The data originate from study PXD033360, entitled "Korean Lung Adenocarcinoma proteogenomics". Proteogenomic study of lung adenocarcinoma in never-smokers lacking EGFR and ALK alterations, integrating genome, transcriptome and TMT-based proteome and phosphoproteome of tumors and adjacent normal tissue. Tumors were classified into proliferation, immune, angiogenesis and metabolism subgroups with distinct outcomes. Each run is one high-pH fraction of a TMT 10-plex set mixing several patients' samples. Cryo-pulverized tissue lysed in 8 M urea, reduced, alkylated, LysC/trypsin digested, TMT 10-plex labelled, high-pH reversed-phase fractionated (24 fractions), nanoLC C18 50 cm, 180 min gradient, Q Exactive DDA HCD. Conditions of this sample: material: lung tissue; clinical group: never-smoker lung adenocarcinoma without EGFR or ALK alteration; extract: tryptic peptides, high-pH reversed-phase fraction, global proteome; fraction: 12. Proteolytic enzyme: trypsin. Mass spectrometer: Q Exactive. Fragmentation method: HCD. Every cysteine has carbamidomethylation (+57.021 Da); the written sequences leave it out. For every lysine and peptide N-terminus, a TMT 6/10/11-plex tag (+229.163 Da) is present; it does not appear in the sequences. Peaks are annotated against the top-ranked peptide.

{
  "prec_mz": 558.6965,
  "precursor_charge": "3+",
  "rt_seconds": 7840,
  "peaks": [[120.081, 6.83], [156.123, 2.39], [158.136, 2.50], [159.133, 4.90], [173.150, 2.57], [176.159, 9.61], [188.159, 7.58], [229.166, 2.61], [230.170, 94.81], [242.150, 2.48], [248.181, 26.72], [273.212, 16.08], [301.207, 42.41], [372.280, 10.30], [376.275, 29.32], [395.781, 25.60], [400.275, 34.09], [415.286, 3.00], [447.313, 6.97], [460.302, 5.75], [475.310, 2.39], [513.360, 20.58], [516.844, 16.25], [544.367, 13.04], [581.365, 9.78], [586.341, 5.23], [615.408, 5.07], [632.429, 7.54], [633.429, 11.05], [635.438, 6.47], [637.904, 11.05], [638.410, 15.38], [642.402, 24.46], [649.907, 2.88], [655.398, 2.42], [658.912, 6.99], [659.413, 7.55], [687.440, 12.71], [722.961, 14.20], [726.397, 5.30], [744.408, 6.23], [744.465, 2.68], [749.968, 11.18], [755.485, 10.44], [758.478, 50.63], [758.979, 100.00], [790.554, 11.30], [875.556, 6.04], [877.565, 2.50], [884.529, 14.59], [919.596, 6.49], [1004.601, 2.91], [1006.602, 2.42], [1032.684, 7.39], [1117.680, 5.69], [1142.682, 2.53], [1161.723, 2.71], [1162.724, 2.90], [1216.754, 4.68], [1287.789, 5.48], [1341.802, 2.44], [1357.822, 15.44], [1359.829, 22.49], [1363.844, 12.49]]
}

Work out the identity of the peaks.
376.275: y1, 790.554: y3, 395.781: y3^2+, 919.596: y4, 460.302: y4^2+, 1032.684: y5, 516.844: y5^2+, 1161.723: y6, 581.365: y6^2+, 637.904: y7^2+, 687.440: y8^2+, 301.207: b1, 400.275: b2, 513.360: b3, 642.402: b4, 755.485: b5, 884.529: b6, 649.907: b8^2+, 273.212: a1, 372.280: a2, 230.170: cleaved tag, 638.410: y7^2+ isotope, 1162.724: y6 isotope

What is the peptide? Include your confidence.
1. AVLELEGKK [99%]